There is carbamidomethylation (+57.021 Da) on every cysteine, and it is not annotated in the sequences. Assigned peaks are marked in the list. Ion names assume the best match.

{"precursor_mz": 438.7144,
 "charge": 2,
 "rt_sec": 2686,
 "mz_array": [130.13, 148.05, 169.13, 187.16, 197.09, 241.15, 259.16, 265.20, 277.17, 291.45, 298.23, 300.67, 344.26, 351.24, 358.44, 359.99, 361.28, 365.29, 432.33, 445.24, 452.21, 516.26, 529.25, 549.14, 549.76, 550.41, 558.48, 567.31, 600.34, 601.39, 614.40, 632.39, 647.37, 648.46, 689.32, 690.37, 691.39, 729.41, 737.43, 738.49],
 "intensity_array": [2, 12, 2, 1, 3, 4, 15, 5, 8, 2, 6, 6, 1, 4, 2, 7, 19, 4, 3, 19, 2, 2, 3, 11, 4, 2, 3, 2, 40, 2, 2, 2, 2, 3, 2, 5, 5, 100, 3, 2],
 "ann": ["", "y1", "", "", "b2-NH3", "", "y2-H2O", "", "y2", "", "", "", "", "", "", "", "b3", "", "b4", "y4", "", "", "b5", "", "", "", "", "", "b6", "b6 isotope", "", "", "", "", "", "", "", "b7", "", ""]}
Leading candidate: RGFAPAEE
Confidence: 99%
Next best: none
Molecular formula: C38H57N11O13 | Calculated mass: 875.4137 Da | Matched intensity: 70% | Backbone bonds with an ion: 5 of 7 | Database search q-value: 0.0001 | Measured neutral mass: 875.414 Da | Residues whose order the peaks leave open: R1-F3

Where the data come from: The sample: organism: Bdellovibrio bacteriovorus; material: cells; extract: sucrose gradient top fraction (soluble cytosolic proteins); method: LTQ Orbitrap Velos, CID, 120 min stepped gradient. Digestion enzyme: trypsin. Fragmentation mode: CID. Fragment tolerance: 0.5 m/z.